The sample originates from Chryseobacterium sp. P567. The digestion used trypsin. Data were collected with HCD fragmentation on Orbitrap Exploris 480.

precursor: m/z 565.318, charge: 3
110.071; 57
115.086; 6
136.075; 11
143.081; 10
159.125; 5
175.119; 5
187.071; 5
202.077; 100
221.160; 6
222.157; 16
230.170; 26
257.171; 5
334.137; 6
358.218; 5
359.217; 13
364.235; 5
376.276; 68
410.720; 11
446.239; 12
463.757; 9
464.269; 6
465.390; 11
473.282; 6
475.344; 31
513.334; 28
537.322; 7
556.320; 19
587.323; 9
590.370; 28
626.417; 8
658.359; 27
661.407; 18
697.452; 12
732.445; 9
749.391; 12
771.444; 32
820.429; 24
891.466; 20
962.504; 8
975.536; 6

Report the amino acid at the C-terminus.
K, that is, lysine.

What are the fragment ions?
376.276 (y1 +K[TMT6plex]), 475.344 (y2 +V), 590.370 (y3 +D), 661.407 (y4 +A), 732.445 (y5 +A), 473.282 (y8²⁺ +AAA), 364.235 (b3 +LLH), 749.391 (b7), 820.429 (b8 +A), 410.720 (b8²⁺), 891.466 (b9 +A), 446.239 (b9²⁺), 962.504 (b10 +A), 115.086 (internal AA-CO), 143.081 (internal AA), 187.071 (internal AD), 110.071 (immonium H), 230.170 (tag ion)

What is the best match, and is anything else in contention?
LLHQAADAAAAADVK[TMT6plex]
Conf.: 99%